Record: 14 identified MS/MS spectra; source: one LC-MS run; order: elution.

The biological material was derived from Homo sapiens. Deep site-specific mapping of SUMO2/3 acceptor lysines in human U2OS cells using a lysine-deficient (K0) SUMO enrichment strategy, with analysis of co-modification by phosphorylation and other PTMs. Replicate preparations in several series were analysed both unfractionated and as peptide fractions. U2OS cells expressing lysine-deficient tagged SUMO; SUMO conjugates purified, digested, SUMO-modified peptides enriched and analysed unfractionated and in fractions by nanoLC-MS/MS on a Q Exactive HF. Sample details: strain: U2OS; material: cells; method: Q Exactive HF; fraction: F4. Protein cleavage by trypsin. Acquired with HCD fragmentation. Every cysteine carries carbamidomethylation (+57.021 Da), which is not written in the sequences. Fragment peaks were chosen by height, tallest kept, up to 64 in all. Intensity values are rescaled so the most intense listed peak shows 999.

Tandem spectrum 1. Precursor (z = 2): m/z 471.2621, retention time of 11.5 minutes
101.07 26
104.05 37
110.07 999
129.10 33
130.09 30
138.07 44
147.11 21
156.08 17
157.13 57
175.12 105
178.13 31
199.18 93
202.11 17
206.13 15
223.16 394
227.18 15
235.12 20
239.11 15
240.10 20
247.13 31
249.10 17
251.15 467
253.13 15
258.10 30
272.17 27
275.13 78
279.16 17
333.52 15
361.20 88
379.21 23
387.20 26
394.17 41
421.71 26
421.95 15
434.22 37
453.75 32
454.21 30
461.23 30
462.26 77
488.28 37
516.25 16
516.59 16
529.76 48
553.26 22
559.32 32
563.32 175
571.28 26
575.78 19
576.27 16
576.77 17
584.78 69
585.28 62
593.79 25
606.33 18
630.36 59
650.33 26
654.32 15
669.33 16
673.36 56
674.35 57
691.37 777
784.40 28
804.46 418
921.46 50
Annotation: 101.07 is immonium Q, 110.07 is immonium H, 175.12 is y1, 223.16 is a2, 251.15 is b2, 361.20 is b3-H2O, 379.21 is b3, 563.32 is y5, 654.32 is b6, 673.36 is y6-H2O, 674.35 is y6-NH3, 691.37 is y6, 804.46 is y7
Suggested sequence: HLQTSSLR
How sure: 99%
Competing matches: none

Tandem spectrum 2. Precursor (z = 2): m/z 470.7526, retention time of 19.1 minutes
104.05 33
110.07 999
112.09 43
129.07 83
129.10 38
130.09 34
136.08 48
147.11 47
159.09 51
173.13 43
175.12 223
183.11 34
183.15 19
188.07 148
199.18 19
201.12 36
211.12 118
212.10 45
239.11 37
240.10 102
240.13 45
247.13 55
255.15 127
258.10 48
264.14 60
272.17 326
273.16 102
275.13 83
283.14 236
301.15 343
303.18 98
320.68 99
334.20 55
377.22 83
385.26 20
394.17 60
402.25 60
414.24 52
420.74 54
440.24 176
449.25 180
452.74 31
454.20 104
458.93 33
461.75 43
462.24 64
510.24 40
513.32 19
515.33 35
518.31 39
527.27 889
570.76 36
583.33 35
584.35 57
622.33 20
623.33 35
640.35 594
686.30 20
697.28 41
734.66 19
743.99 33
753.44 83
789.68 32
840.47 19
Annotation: 110.07 is immonium H, 112.09 is immonium R-NH3, 173.13 is int. SL-CO, 175.12 is y1, 183.11 is int. SL-H2O, 188.07 is b2, 201.12 is int. SL, 264.14 is y4²⁺, 273.16 is a3, 283.14 is b3-H2O, 301.15 is b3, 303.18 is y2, 320.68 is y5²⁺, 377.22 is y6²⁺, 414.24 is b4, 420.74 is y7²⁺, 440.24 is y3, 461.75 is prec-H2O²⁺, 462.24 is prec-NH3²⁺, 510.24 is y4-NH3, 527.27 is y4, 623.33 is y5-NH3, 640.35 is y5, 753.44 is y6, 840.47 is y7
Suggested sequence: [+43.0058]-GSLISHQR
How sure: 99%
Competing matches: none

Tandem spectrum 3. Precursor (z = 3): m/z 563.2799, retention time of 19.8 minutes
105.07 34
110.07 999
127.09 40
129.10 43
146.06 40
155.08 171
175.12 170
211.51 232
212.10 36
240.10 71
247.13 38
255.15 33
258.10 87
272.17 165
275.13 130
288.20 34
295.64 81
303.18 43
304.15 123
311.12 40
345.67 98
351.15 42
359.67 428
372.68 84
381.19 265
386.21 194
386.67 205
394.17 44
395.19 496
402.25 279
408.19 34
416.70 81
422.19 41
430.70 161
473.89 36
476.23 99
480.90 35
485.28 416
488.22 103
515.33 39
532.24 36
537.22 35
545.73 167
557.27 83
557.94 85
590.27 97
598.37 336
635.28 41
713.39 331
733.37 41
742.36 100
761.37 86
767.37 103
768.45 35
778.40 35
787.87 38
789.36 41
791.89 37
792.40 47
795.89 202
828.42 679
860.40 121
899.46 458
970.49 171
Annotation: 110.07 is immonium H, 127.09 is a2, 155.08 is b2, 175.12 is y1, 212.10 is int. NP, 255.15 is y2-NH3, 272.17 is y2, 295.64 is b6²⁺, 351.15 is b7-NH3²⁺, 359.67 is b7²⁺, 386.21 is y3, 386.67 is b8-NH3²⁺, 395.19 is b8²⁺, 422.19 is b9-NH3²⁺, 430.70 is b9²⁺, 476.23 is b5, 485.28 is y4, 488.22 is b10²⁺, 537.22 is b11-NH3²⁺, 545.73 is b11²⁺, 557.27 is prec-H2O³⁺, 590.27 is b6, 598.37 is y5, 713.39 is y6, 761.37 is a8, 767.37 is y14²⁺, 789.36 is b8, 795.89 is y15²⁺, 828.42 is y7, 860.40 is b9, 899.46 is y8, 970.49 is y9
Suggested sequence: PGPSHNQAAN[+0.9840]DIVNPR
How sure: 99%
Competing matches: none

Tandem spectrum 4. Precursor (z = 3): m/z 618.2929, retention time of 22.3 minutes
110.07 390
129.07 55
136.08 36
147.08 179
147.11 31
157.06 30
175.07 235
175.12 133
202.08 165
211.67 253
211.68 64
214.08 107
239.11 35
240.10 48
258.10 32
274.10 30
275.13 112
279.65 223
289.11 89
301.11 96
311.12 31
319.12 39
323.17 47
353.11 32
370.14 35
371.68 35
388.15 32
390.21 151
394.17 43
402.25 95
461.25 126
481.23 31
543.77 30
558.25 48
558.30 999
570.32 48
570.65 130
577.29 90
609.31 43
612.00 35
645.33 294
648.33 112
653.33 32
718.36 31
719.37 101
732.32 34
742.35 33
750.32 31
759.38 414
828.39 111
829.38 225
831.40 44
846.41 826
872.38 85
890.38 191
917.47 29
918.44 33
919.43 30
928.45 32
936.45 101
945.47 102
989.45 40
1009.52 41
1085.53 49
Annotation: 147.08 is a2, 157.06 is b2-H2O, 175.07 is b2, 175.12 is y1, 202.08 is int. SN, 214.08 is b3-H2O, 279.65 is y5²⁺, 289.11 is int. SNS, 301.11 is b4-H2O, 319.12 is b4, 323.17 is y6²⁺, 371.68 is y7-NH3²⁺, 388.15 is b5-H2O, 390.21 is y3, 461.25 is y4, 558.30 is y5, 645.33 is y6, 732.32 is b9-H2O, 742.35 is y7-NH3, 750.32 is b9, 759.38 is y7, 828.39 is y8-H2O, 829.38 is y8-NH3, 846.41 is y8, 890.38 is b11-H2O, 928.45 is y9-NH3, 945.47 is y9, 989.45 is b12-H2O, 1085.53 is y11-H2O
Suggested sequence: SSGSSSSGLGTVSNSPASQR
How sure: 99%
Competing matches: none

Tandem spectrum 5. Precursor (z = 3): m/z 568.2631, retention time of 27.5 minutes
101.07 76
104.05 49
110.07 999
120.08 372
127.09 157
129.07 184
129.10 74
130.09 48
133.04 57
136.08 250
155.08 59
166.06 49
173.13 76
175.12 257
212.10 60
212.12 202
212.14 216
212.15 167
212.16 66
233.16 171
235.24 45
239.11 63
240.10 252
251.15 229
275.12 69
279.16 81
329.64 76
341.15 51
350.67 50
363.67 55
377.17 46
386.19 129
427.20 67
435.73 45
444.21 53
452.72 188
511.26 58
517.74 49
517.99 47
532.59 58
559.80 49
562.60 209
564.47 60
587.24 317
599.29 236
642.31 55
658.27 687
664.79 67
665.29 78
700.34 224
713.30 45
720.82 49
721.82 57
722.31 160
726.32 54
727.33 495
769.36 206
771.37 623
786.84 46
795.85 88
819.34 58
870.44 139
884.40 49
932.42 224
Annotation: 101.07 is immonium Q, 110.07 is immonium H, 120.08 is immonium F, 133.04 is immonium C(cam), 136.08 is immonium Y, 175.12 is y1, 233.16 is a2, 329.64 is y5²⁺, 377.17 is y6-H2O²⁺, 427.20 is y3, 562.60 is prec-NH3³⁺, 587.24 is y4, 658.27 is y5, 664.79 is y10²⁺, 665.29 is y10²⁺ 13C, 713.30 is y11-NH3²⁺, 721.82 is y11²⁺, 769.36 is b6, 786.84 is y12-NH3²⁺, 932.42 is b7
Suggested sequence: LFNHEQYLACHDR
How sure: 99%
Competing matches: none

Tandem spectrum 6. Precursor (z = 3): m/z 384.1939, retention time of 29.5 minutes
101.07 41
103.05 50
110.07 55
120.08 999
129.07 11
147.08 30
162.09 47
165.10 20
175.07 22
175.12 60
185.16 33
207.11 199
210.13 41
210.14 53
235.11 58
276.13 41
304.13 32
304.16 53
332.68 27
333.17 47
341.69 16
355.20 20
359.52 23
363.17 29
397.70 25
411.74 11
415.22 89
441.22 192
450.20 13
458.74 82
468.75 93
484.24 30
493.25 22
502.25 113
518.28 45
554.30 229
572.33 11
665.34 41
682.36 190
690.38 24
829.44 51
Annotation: 101.07 is immonium Q, 110.07 is immonium H, 120.08 is immonium F, 147.08 is int. SS-CO, 175.07 is int. SS, 175.12 is y1, 207.11 is a2, 235.11 is b2, 276.13 is int. FQ, 304.13 is b3-H2O, 304.16 is y2, 332.68 is y5-H2O²⁺, 333.17 is y5-NH3²⁺, 341.69 is y5²⁺, 363.17 is int. SFQ, 415.22 is y6²⁺, 441.22 is y3, 450.20 is int. SSFQ, 458.74 is y7²⁺, 493.25 is y8-H2O²⁺, 502.25 is y8²⁺, 554.30 is y4, 665.34 is y5-NH3, 682.36 is y5, 829.44 is y6
Suggested sequence: FSSFQIHER
How sure: 99%
Competing matches: none

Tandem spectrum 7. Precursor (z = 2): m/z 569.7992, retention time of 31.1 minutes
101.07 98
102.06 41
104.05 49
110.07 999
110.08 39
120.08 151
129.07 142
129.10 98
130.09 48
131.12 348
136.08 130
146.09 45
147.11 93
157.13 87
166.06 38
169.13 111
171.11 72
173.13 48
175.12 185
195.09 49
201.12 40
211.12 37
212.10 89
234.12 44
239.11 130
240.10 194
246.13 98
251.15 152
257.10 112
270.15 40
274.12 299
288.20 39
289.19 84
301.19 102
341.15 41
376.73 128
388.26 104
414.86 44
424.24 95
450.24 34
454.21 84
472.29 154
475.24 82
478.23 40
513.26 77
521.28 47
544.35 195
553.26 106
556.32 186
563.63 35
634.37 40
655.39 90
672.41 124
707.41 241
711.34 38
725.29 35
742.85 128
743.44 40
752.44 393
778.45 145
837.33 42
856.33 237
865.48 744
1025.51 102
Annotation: 129.10 is y1-H2O, 130.09 is y1-NH3, 136.08 is immonium Y, 147.11 is y1, 201.12 is y2-NH3, 246.13 is a2, 274.12 is b2, 289.19 is y3, 388.26 is y4, 424.24 is y9-H2O²⁺, 513.26 is y10²⁺, 544.35 is y6, 707.41 is y7, 778.45 is y8, 865.48 is y9, 1025.51 is y10
Suggested sequence: LCSAYGVVAAK
How sure: 99%
Competing matches: none

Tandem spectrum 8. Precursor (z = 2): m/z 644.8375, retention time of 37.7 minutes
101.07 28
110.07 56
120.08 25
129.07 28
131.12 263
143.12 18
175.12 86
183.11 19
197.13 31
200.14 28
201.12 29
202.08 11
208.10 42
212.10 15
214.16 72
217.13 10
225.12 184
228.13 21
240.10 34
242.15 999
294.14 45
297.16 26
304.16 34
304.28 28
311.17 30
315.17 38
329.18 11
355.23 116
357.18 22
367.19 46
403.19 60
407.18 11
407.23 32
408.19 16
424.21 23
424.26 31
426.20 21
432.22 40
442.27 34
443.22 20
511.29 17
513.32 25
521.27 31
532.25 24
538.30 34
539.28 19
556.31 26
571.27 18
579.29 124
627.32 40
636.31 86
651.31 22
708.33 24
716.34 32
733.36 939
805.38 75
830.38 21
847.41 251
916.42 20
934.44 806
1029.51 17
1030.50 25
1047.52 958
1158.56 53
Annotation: 101.07 is immonium Q, 120.08 is immonium F, 175.12 is y1, 183.11 is int. IS-H2O, 201.12 is int. IS, 202.08 is int. SN, 212.10 is int. NP, 214.16 is a2, 225.12 is b2-NH3, 242.15 is b2, 297.16 is int. ISN-H2O, 304.16 is y2, 311.17 is int. QIS-H2O, 315.17 is int. ISN, 329.18 is int. QIS, 355.23 is b3, 367.19 is y6²⁺, 424.21 is y7²⁺, 424.26 is b4-H2O, 432.22 is y3, 442.27 is b4, 443.22 is int. QISN, 538.30 is b5-H2O, 539.28 is b5-NH3, 556.31 is b5, 579.29 is y4, 636.31 is y5, 716.34 is y6-NH3, 733.36 is y6, 830.38 is y7-NH3, 847.41 is y7, 916.42 is y8-H2O, 934.44 is y8, 1029.51 is y9-H2O, 1030.50 is y9-NH3, 1047.52 is y9, 1158.56 is y10-NH3
Suggested sequence: LQISNPGFQER
How sure: 99%
Competing matches: none

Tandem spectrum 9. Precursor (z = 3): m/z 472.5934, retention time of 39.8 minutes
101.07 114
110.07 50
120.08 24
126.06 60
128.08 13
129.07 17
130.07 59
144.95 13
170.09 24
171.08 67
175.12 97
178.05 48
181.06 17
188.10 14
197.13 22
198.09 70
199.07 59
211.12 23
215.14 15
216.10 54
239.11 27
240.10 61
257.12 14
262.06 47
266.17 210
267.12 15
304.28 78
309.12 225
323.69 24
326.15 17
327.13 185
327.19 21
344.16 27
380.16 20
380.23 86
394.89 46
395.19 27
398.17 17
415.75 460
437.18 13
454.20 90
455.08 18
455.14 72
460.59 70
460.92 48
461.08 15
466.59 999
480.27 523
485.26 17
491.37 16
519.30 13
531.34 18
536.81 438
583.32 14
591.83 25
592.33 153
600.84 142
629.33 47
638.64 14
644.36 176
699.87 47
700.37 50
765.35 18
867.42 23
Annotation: 101.07 is a1, 175.12 is y1, 188.10 is a2, 198.09 is b2-H2O, 199.07 is b2-NH3, 216.10 is b2, 266.17 is y4²⁺, 323.69 is y5²⁺, 326.15 is b3-H2O, 327.13 is b3-NH3, 344.16 is b3, 380.23 is y6²⁺, 415.75 is y7²⁺, 466.59 is prec-H2O³⁺, 480.27 is y8²⁺, 531.34 is y4, 536.81 is y9²⁺, 591.83 is y10-H2O²⁺, 592.33 is y10-NH3²⁺, 600.84 is y10²⁺, 629.33 is y5-NH3, 644.36 is y11²⁺, 867.42 is b8-H2O
Suggested sequence: QSQLEALDSLRR
How sure: 99%
Competing matches: none

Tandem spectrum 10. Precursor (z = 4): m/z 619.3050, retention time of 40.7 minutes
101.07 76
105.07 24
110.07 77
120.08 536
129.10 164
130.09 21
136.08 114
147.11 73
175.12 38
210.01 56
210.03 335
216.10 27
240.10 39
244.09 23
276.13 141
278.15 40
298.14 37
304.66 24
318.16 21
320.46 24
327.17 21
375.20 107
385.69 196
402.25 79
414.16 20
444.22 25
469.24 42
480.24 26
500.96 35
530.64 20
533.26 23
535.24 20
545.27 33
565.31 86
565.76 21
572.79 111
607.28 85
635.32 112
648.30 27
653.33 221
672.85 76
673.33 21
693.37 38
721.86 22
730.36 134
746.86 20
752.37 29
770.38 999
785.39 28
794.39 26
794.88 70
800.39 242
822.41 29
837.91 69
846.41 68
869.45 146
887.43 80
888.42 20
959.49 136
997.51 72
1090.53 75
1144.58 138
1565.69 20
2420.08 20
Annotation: 101.07 is immonium Q, 105.07 is b2-NH3²⁺, 110.07 is immonium H, 120.08 is immonium F, 129.10 is y1-H2O, 130.09 is y1-NH3, 147.11 is y1, 216.10 is int. SQ, 244.09 is int. QD, 276.13 is int. FQ, 318.16 is b7-H2O²⁺, 327.17 is b7²⁺, 375.20 is int. VFQ, 385.69 is y7²⁺, 444.22 is b9²⁺, 469.24 is b5, 545.27 is y5, 565.76 is b11²⁺, 572.79 is y10²⁺, 607.28 is b12-H2O²⁺, 635.32 is b7-H2O, 653.33 is b7, 672.85 is y12²⁺, 673.33 is y6, 730.36 is y13²⁺, 752.37 is y7-H2O, 770.38 is y7, 785.39 is y14-H2O²⁺, 794.39 is y14²⁺, 800.39 is b8, 837.91 is y15²⁺, 869.45 is y8, 887.43 is b9, 997.51 is y9, 1144.58 is y10
Suggested sequence: KPEGGPSFSQDTVFQVPQSSHSK
How sure: 99%
Competing matches: none

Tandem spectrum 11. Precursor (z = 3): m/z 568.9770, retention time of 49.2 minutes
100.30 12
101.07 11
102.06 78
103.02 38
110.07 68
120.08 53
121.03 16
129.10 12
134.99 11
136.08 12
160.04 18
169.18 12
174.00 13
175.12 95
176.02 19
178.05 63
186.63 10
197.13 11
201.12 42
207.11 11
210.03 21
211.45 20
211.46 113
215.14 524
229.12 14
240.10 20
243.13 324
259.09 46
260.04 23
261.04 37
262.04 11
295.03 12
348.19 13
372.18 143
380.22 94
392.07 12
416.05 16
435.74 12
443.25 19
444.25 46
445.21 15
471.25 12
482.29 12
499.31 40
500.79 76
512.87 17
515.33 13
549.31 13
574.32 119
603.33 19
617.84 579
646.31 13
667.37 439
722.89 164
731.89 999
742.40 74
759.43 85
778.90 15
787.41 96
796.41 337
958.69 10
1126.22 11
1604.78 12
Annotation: 101.07 is immonium Q, 102.06 is immonium E, 120.08 is immonium F, 136.08 is immonium Y, 175.12 is y1, 201.12 is int. EV-CO, 215.14 is a2, 229.12 is int. EV, 243.13 is b2, 259.09 is int. EE, 348.19 is int. SFL, 372.18 is b3, 380.22 is y6²⁺, 435.74 is y7-NH3²⁺, 443.25 is a4, 444.25 is y7²⁺, 471.25 is b4, 482.29 is y4-NH3, 499.31 is y4, 500.79 is y8²⁺, 574.32 is y9²⁺, 617.84 is y10²⁺, 667.37 is y11²⁺, 722.89 is y12-H2O²⁺, 731.89 is y12²⁺, 742.40 is y6-NH3, 759.43 is y6, 787.41 is y13-H2O²⁺, 796.41 is y13²⁺
Suggested sequence: LEEVSFLQPYPARR
How sure: 99%
Competing matches: none

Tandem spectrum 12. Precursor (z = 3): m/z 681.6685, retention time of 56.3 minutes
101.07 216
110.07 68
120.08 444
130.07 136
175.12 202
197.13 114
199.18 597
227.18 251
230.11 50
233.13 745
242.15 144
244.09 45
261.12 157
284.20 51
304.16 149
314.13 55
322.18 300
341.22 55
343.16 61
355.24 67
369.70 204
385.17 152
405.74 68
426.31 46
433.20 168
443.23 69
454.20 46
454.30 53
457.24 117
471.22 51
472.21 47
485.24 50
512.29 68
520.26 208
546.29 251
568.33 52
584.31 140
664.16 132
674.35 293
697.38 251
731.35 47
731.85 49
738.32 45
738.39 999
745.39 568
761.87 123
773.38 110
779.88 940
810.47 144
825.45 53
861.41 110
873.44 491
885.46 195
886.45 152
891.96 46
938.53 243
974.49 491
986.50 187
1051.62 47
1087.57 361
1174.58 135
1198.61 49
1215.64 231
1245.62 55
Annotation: 101.07 is immonium Q, 110.07 is immonium H, 120.08 is immonium F, 175.12 is y1, 197.13 is a2, 304.16 is b3-H2O, 314.13 is int. PSE, 322.18 is b3, 369.70 is y6²⁺, 385.17 is int. PSEA, 443.23 is y7²⁺, 457.24 is a4, 472.21 is int. PSEAS, 485.24 is b4, 512.29 is y4, 731.35 is y13²⁺, 731.85 is y13²⁺ 13C, 738.39 is y6, 779.88 is y14²⁺, 861.41 is y15²⁺, 885.46 is y7, 986.50 is y8, 1174.58 is y10, 1245.62 is y11
Suggested sequence: [-17.0265]-QLPYPSEASTTFPESHLR
How sure: 99%
Competing matches: none

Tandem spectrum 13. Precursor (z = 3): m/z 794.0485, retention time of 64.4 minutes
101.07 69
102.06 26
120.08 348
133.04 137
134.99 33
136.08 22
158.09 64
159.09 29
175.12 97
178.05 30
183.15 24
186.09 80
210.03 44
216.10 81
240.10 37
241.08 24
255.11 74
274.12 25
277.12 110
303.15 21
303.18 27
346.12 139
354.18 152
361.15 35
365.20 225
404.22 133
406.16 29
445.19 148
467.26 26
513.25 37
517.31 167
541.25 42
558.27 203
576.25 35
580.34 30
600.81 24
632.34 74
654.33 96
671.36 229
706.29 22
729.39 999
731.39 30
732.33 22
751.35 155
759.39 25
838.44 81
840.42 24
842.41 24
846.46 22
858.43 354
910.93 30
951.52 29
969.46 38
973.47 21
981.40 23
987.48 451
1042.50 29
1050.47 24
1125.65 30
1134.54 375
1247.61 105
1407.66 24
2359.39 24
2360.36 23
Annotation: 101.07 is immonium Q, 102.06 is immonium E, 120.08 is immonium F, 133.04 is immonium C(cam), 158.09 is a2, 175.12 is y1, 186.09 is b2, 216.10 is int. SQ, 274.12 is int. CL, 277.12 is int. FE, 303.18 is y2, 346.12 is b3, 361.15 is int. SCL, 365.20 is y6²⁺, 404.22 is y3, 406.16 is int. FEE, 445.19 is b4, 517.31 is y4, 541.25 is b5-NH3, 558.27 is b5, 632.34 is y5, 654.33 is b6-NH3, 671.36 is b6, 729.39 is y6, 840.42 is y7-H2O, 858.43 is y7, 969.46 is y8-H2O, 973.47 is b9, 987.48 is y8, 1134.54 is y9, 1407.66 is y11
Suggested sequence: NACVLLSQSCLFEEPDLTQR
How sure: 99%
Competing matches: none

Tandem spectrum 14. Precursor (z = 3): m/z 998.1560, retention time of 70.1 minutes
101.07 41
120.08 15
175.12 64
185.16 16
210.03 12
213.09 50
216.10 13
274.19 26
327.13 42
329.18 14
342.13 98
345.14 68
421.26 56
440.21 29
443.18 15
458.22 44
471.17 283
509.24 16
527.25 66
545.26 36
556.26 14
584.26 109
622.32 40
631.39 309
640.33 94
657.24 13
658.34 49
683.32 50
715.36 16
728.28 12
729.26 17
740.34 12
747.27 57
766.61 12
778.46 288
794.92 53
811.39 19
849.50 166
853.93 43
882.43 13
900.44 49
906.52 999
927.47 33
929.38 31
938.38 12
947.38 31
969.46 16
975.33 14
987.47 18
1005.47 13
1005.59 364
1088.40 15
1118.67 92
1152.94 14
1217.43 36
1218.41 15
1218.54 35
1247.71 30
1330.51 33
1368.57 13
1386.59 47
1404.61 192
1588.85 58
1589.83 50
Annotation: 101.07 is immonium Q, 120.08 is immonium F, 175.12 is y1, 213.09 is int. PD, 216.10 is int. SQ, 274.19 is y2, 327.13 is b3-H2O, 329.18 is int. SQL, 342.13 is int. EPD, 345.14 is b3, 421.26 is y3, 440.21 is b4-H2O, 458.22 is b4, 471.17 is int. EPDE, 527.25 is b5-H2O, 545.26 is b5, 584.26 is int. PDEEL, 631.39 is y5, 640.33 is b6-H2O, 658.34 is b6, 683.32 is int. PDEELV, 715.36 is b7, 778.46 is y6, 794.92 is y14²⁺, 849.50 is y7, 882.43 is b9-H2O, 900.44 is b9, 906.52 is y8, 969.46 is b10-H2O, 987.47 is b10, 1005.59 is y9, 1118.67 is y10, 1218.54 is b12, 1247.71 is y11, 1386.59 is b14-H2O, 1404.61 is b14, 1588.85 is y14
Suggested sequence: ESQLSLGGQSCAGEPDEELVGAFPIFVR
How sure: 99%
Competing matches: none